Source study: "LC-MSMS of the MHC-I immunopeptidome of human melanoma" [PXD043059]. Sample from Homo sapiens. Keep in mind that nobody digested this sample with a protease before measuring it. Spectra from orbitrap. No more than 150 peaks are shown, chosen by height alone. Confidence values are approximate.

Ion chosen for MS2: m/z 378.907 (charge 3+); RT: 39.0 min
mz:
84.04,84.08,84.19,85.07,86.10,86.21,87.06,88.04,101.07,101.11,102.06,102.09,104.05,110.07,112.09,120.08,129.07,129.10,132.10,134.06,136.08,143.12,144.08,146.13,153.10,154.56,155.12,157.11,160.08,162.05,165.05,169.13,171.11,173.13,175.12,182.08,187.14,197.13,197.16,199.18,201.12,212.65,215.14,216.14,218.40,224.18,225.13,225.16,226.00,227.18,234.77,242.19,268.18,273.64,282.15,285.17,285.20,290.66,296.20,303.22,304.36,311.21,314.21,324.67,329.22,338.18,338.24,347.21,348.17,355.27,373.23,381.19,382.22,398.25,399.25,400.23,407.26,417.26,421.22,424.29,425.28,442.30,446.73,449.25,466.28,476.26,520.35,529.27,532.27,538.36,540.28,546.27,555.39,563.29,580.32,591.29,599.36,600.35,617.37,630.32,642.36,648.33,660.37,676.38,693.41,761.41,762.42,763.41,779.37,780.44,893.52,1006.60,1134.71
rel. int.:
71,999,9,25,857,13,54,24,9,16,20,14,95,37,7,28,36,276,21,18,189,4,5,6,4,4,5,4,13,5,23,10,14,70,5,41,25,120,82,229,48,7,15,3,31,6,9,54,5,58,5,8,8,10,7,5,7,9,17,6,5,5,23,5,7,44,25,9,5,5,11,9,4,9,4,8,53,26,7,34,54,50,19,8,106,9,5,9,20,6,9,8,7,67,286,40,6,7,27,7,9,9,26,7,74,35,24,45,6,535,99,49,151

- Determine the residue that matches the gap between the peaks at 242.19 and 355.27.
  The spacing comes out at 113.08. That corresponds to leucine or isoleucine (L/I), residue mass 113.08.

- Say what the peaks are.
  182.08  y1
338.18  y2
466.28  y3
580.32  y4
290.66  y4²⁺
693.41  y5
347.21  y5²⁺
780.44  y6
893.52  y7
1006.60  y8
242.19  b2
355.27  b3
442.30  b4
555.39  b5
449.25  y3-NH3
225.13  y3-NH3²⁺
563.29  y4-NH3
282.15  y4-NH3²⁺
676.38  y5-NH3
763.41  y6-NH3
382.22  y6-NH3²⁺
224.18  b2-H2O
225.16  b2-NH3
338.24  b3-NH3
169.13  b3-H2O²⁺
424.29  b4-H2O
425.28  b4-NH3
212.65  b4-H2O²⁺
538.36  b5-NH3
101.11  a1
373.23  prec-NH3³⁺
1134.71  prec
173.13  int(IS-CO)
199.18  int(LI-CO)
201.12  int(IS)
227.18  int(LI)
285.20  int(KR)
296.20  int(LIS-H2O)
314.21  int(LIS)
399.25  int(NKR)
84.08  immonium K-NH3
86.10  immonium L/I
87.06  immonium N
112.09  immonium R-NH3
136.08  immonium Y

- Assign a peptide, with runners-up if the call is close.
  KLISINKRY (prob. 99%)

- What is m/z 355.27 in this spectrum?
  The peak at m/z 355.27 is the ion b3, which here means the first 3 residues (KLI), charge 1+.

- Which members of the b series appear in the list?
  b2, b3, b4 and b5.

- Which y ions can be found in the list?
  y1, y2, y3, y4, y5, y6, y7 and y8.